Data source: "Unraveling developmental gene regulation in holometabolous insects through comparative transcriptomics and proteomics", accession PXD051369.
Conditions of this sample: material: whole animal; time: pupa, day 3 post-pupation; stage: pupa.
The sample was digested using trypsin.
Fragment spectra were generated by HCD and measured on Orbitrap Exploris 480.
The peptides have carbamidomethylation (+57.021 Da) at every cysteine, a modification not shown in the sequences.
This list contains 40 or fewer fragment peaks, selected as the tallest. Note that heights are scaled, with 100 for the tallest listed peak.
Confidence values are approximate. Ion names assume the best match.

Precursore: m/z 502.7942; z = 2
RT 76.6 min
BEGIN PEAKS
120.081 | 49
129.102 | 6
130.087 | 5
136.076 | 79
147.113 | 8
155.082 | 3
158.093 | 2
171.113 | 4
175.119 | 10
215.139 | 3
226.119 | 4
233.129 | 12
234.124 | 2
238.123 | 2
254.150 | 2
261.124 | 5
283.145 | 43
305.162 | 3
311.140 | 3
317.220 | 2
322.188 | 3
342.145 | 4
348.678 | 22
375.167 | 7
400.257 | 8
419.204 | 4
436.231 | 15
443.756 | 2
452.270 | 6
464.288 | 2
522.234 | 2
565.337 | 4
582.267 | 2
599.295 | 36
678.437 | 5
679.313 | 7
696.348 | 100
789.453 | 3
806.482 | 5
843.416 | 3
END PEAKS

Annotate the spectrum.
147.113 [y_1 +K], 317.220 [y_3 +GI], 464.288 [y_4 +F], 565.337 [y_5 +T], 806.482 [y_7 +QI], 452.270 [y_8^2 +P], 129.102 [y_1-H2O], 130.087 [y_1-NH3], 789.453 [y_7-NH3], 443.756 [y_8-NH3^2], 171.113 [a_2], 120.081 [imm. F]

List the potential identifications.
TPQITFGIK [confident]
Apparently also in the isolation window: YFPYNFR/2 at m/z 503.74, with 175.119 [y_1], 311.140 [b_2], 322.188 [y_2], 436.231 [y_3], 599.295 [y_4], 696.348 [y_5], 843.416 [y_6]